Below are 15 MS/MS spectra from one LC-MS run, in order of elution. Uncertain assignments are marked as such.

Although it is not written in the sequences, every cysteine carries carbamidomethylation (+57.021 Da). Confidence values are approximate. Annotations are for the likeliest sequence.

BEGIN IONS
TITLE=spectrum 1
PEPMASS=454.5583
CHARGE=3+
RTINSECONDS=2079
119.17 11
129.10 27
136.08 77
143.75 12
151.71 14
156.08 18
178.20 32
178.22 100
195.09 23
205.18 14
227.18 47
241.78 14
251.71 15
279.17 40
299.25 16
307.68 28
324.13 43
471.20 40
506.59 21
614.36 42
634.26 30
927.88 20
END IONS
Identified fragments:
ion	m/z
y4	614.36
y4^2+	307.68
b2	195.09
b3	324.13
b4	471.20
b5	634.26
y1-H2O	129.10
Y immonium	136.08
Candidates:
  GHEFYNPQK[+114.0429]K - 95%

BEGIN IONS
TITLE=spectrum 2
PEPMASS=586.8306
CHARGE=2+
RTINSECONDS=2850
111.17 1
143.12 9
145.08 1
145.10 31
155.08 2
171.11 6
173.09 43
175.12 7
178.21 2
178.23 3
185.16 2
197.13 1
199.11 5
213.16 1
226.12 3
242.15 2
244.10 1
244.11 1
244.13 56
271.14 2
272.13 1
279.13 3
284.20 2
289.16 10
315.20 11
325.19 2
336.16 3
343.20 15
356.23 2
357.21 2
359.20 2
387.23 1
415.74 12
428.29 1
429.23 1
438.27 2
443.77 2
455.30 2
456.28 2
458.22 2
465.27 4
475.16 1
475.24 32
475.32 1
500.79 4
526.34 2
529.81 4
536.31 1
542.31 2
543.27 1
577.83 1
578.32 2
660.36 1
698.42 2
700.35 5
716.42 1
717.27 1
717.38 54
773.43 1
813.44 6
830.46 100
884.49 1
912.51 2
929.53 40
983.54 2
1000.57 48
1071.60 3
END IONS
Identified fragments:
ion	m/z
y1	175.12
y2	289.16
y3	475.24
y4	717.38
y4^2+	359.20
y5	830.46
y5^2+	415.74
y6	929.53
y6^2+	465.27
y7	1000.57
y7^2+	500.79
y8	1071.60
y8^2+	536.31
b2	173.09
b3	244.13
b4	343.20
b5	456.28
b6	698.42
b7	884.49
y2-NH3	272.13
y3-NH3	458.22
y4-NH3	700.35
y5-NH3	813.44
y6-NH3	912.51
y7-NH3	983.54
b2-H2O	155.08
b3-H2O	226.12
b4-H2O	325.19
b5-H2O	438.27
a2	145.10
a4	315.20
a5	428.29
precursor-H2O^2+	577.83
precursor-NH3^2+	578.32
internal AV-CO	143.12
internal AV	171.11
internal VL-CO	185.16
internal VL	213.16
internal AAV	242.15
internal AVL	284.20
internal LK[+114.0429]	356.23
internal K[+114.0429]W	429.23
internal VLK[+114.0429]	455.30
internal AVLK[+114.0429]	526.34
Candidates:
  TAAVLK[+114.0429]WNR - 99%

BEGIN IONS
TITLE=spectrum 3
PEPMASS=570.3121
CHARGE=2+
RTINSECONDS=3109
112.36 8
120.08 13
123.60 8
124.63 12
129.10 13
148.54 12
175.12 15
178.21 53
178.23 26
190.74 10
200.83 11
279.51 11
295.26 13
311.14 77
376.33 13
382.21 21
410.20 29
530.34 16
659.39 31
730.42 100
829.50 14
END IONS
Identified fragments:
ion	m/z
y1	175.12
y3	530.34
y4	659.39
y5	730.42
y6	829.50
b3	311.14
b4	410.20
a4	382.21
Candidates:
  [-17.0265]-QAQVAEK[+114.0429]LR - 99%

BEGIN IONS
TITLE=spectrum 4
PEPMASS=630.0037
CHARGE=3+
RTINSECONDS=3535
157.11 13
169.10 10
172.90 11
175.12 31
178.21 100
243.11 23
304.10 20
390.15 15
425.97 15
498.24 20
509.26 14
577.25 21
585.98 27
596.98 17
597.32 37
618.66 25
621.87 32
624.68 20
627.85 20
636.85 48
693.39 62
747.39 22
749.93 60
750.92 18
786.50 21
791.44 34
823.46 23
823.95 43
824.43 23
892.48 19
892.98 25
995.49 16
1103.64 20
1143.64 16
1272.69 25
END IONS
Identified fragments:
ion	m/z
y1	175.12
y5	786.50
y8	1143.64
y9	1272.69
y9^2+	636.85
y10^2+	693.39
y11^2+	749.93
y12^2+	823.46
b2	243.11
b3	390.15
y1-H2O	157.11
y9-H2O^2+	627.85
Candidates:
  NQM[+15.9949]LIEEEVQK[+114.0429]LKR - 60%
  NQM[+15.9949]LIEEEVQKLK[+114.0429]R - 40%
The peaks do not settle the modification site.

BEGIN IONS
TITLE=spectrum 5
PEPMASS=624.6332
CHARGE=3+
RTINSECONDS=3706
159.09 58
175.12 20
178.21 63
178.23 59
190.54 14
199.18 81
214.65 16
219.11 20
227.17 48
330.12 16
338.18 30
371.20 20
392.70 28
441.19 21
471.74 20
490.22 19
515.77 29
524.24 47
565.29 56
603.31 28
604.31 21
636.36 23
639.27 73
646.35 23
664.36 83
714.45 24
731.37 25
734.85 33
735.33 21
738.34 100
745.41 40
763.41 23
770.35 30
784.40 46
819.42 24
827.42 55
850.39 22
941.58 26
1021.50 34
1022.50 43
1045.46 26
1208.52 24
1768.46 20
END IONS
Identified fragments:
ion	m/z
y7	770.35
y9	1045.46
y10	1208.52
b5	565.29
b6	664.36
b7	827.42
b12^2+	734.85
y6-NH3	639.27
y8-NH3^2+	441.19
b6-H2O	646.35
a6	636.36
Candidates:
  RGFGFVYFQNHDAADK - 90%

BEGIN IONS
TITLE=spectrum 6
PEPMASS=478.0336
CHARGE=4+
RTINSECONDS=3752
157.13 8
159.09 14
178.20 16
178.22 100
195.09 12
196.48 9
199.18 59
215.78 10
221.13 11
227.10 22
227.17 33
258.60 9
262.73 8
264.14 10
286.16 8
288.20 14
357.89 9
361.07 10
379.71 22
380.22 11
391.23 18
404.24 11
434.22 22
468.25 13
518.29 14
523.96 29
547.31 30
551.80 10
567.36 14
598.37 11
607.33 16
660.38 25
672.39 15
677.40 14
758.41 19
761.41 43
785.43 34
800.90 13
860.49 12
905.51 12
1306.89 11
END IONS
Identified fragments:
ion	m/z
y3	404.24
y7	761.41
y8	860.49
y11^2+	672.39
y13^2+	785.43
y13^3+	523.96
b2	227.17
y10-NH3^2+	607.33
a2	199.18
Candidates:
  IIIPEIQK[+114.0429]VSGNVEKK - 90%

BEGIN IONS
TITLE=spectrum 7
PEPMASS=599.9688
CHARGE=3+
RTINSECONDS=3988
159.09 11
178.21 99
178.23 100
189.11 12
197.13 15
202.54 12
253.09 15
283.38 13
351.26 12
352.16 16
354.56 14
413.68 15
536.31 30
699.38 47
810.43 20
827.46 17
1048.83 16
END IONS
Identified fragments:
ion	m/z
y4	536.31
y5	699.38
y6	827.46
b2	253.09
b3	352.16
Candidates:
  HDVK[+114.0429]ETFQYTLFR - 90%

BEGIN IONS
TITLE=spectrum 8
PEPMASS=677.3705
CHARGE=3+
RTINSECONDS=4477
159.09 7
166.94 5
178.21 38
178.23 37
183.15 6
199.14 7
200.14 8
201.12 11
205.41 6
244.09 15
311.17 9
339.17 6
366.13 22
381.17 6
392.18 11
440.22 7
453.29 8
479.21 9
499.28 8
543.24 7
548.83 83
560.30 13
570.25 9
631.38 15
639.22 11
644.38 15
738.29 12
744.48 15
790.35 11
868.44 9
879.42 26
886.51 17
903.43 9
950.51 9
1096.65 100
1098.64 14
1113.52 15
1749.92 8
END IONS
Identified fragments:
ion	m/z
y7	644.38
y8	886.51
y10	1096.65
y10^2+	548.83
b2	244.09
y4-NH3^2+	200.14
b3-H2O	339.17
internal SYD	366.13
internal YDL	392.18
internal LSYD	479.21
Candidates:
  ENLSYDLVPLK[+114.0429]NGGVGIK - 35%
  ENLSYDLVPLKNGGVGIK[+114.0429] - 25%
  another sequence or form - 40%
The peaks do not settle the modification site.

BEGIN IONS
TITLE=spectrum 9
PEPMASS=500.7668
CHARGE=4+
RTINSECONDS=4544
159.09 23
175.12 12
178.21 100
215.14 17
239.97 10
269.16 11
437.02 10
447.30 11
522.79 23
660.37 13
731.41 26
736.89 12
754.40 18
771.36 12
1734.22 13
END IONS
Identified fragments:
ion	m/z
y1	175.12
y5	660.37
y6	731.41
y8^2+	522.79
y11^2+	736.89
W immonium	159.09
Candidates:
  PSETLWEIAK[+114.0429]AEVEKR - 90%

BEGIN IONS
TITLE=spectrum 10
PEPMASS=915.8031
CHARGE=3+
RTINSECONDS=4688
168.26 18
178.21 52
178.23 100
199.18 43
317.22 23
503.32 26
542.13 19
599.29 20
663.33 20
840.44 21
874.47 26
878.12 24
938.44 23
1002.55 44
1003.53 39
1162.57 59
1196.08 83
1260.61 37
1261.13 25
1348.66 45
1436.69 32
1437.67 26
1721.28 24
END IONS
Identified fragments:
ion	m/z
y3	317.22
y5	503.32
y8	874.47
y9	1002.55
y10	1162.57
y11	1348.66
y19^2+	1196.08
a2	199.18
internal PECVL	599.29
Candidates:
  LLKPECVLDK[+114.0429]SWCQEELSVAVK - 50%
  LLK[+114.0429]PECVLDKSWCQEELSVAVK - 40%
The peaks do not settle the modification site.

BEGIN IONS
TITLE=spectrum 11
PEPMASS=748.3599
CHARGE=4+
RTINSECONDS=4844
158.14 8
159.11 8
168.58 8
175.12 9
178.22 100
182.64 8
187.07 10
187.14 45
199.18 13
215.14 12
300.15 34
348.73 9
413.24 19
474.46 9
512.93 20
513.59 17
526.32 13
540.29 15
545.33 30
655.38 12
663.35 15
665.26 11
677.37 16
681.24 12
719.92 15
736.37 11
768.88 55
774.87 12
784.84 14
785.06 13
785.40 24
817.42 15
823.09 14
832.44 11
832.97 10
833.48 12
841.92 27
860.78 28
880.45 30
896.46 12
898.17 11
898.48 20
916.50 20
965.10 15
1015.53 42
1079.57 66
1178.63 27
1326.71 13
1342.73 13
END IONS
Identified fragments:
ion	m/z
y5	545.33
y7	916.50
y8	1079.57
y8^2+	540.29
y9	1178.63
y10^2+	663.35
y7-H2O	898.48
Candidates:
  VGFYGAHFGDLDEQEFVYK[+114.0429]EPSITK - 55%
  another sequence or form - 45%

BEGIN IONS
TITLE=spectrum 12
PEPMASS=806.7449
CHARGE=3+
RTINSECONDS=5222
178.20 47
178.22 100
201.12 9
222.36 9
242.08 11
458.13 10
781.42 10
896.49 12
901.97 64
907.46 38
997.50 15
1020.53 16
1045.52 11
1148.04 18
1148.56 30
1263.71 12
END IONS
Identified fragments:
ion	m/z
y8	907.46
y9	1020.53
y13^2+	781.42
y16^2+	901.97
y19^2+	1045.52
b2	201.12
Candidates:
  VTQDATPGSALDK[+114.0429]ITASLCDLK - 90%

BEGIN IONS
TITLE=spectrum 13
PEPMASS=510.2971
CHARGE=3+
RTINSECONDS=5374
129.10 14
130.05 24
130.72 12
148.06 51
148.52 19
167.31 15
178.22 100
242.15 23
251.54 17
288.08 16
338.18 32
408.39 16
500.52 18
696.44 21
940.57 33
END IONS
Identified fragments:
ion	m/z
y1	148.06
b5	696.44
b7	940.57
y1-H2O	130.05
Candidates:
  VLK[+114.0429]QLLMLQSLE - 90%

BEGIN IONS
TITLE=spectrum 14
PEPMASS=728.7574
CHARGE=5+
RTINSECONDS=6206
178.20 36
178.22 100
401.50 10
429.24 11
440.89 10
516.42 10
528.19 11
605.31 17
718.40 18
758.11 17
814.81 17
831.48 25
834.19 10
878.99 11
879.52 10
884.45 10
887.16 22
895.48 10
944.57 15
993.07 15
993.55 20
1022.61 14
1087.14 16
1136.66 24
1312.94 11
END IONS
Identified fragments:
ion	m/z
y5	605.31
y6	718.40
y7	831.48
y8	944.57
y16^2+	993.07
Candidates:
  DGSGDSHPDFPEDADIDLKDVDK[+114.0429]ILLITEDLK - 40%
  DGSGDSHPDFPEDADIDLK[+114.0429]DVDKILLITEDLK - 20%
  another sequence or form - 40%
The peaks do not settle the modification site.

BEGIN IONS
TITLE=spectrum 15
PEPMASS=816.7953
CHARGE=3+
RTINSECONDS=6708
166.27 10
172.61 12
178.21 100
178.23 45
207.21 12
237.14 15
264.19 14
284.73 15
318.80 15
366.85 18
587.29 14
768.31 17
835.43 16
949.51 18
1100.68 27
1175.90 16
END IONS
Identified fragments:
ion	m/z
y9	1100.68
b2	237.14
b8	835.43
Candidates:
  VHAELADVLTEAVVDSILAIK[+114.0429]K - 50%
  VHAELADVLTEAVVDSILAIKK[+114.0429] - 10%
  another sequence or form - 40%
The peaks do not settle the modification site.

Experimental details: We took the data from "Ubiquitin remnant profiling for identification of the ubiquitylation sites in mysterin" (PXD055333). Source organism: Homo sapiens. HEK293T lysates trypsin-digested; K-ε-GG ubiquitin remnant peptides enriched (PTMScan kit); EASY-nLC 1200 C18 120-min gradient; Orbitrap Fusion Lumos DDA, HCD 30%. Sample conditions: strain: HEK293T; material: cells; genotype: mysterin RING finger mutant (H4014N) overexpression; extract: K-ε-GG ubiquitin remnant peptide enrichment. Protein cleavage by trypsin. Mass spectrometer: Orbitrap Fusion Lumos. Fragmentation method: HCD.